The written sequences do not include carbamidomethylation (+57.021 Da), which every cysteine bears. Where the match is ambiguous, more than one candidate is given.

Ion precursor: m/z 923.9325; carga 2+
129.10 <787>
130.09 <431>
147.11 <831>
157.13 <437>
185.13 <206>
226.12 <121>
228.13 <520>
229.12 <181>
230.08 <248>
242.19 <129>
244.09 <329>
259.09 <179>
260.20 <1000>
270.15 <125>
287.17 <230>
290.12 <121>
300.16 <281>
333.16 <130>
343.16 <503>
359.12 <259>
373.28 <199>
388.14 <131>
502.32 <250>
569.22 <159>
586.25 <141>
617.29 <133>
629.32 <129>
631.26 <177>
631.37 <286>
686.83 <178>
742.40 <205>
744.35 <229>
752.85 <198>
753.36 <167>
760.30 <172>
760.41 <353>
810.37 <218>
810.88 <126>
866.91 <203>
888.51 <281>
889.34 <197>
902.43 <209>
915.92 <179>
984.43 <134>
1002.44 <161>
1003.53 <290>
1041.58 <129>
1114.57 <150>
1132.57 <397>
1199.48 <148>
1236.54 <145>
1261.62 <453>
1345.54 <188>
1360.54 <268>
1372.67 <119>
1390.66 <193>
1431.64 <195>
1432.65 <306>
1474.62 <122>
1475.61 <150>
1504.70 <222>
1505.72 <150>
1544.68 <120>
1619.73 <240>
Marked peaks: y1 +K (147.11); y2 +I (260.20); y3 +I (373.28); y4 +E (502.32); y5 +E (631.37); y6 +E (760.41); y7 +K (888.51); y8 +D (1003.53); y9 +E (1132.57); y10 +E (1261.62); y11 +E (1390.66); y12 +N (1504.70); y12^2 (752.85); y13 +D (1619.73); y13^2 (810.37); y14^2 +L (866.91); b2 +[Carbamyl]-AL (228.13); b3 +D (343.16); b5 +NE (586.25); b11 (1345.54); y1-18 (129.10); y1-17 (130.09); y2-18 (242.19); y6-18 (742.40); y11-18^2 (686.83); y12-17^2 (744.35); b5-17 (569.22); int. LD (229.12); int. DN (230.08); int. NE (244.09); int. EE (259.09); int. DNE (359.12); int. EEE (388.14)
Best candidate: [Carbamyl]-ALDNEEEDKEEEIIK
Conf.: very strong
Calculated mass: 1845.8480 Da | Error: +1.3 ppm | Backbone bonds with an ion: 14 of 14 | From protein: ATP-binding cassette sub-family F member 1 (ABCF1, Q8NE71) | Residues: 195-209 | Neutral mass: 1845.850 Da | Residues whose order the peaks leave open: none

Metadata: This sample is of Homo sapiens origin. Experimental condition: clinical group: histologically normal; time: adult; material: monocytes; extract: basic reversed-phase peptide fractionation; method: basic reversed-phase fractionation, LTQ Orbitrap Elite; fraction: 06. Ions fragmented via HCD.